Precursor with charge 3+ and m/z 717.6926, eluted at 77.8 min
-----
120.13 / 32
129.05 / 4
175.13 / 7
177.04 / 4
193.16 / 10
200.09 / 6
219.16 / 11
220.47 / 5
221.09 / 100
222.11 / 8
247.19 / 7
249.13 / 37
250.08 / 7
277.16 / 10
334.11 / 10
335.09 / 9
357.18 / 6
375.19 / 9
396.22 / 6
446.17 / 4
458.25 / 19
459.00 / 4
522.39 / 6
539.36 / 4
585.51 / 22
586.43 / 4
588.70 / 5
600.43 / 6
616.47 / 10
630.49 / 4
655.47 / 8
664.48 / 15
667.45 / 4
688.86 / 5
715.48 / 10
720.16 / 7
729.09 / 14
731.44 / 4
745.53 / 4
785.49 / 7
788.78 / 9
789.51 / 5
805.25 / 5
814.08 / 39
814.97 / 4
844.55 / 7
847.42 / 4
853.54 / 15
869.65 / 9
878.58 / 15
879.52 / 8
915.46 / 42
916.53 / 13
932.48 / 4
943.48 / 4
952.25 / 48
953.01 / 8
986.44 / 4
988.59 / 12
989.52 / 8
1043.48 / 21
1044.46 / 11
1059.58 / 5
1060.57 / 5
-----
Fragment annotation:
175.13 → y1
731.44 → y5
915.46 → y7
458.25 → y7(2+)
986.44 → y8
1043.48 → y9
522.39 → y9(2+)
600.43 → y11(2+)
664.48 → y12(2+)
729.09 → y13(2+)
785.49 → y14(2+)
814.08 → y15(2+)
878.58 → y16(2+)
249.13 → b2
396.22 → b3
655.47 → y12-H2O(2+)
869.65 → y16-H2O(2+)
221.09 → a2
952.25 → y17(2+) or b8
120.13 → imm(F)
916.53 → y7 iso1
1044.46 → y9 iso1
Candidate: TFFEGLEQGVGAPSWQNKR
Chance of being right: 99%
Mods: none
Molecular formula: C97H143N27O29
Matched intensity: 61%
Cleavages seen: 12 of 18
Order taken from the database: T1-F2, G9-V10, P13-S14, W15-K18

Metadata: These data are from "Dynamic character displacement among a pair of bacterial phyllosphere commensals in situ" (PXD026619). Organisms in this study: Rhizobium sp. Leaf68 and Sphingomonas sp. Leaf257. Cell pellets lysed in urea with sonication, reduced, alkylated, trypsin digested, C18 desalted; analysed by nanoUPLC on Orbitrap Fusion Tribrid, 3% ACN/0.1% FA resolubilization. The digestion used trypsin. Fragment spectra were generated by HCD and measured on Orbitrap Fusion. Fragment m/z values are accurate only to about 0.5.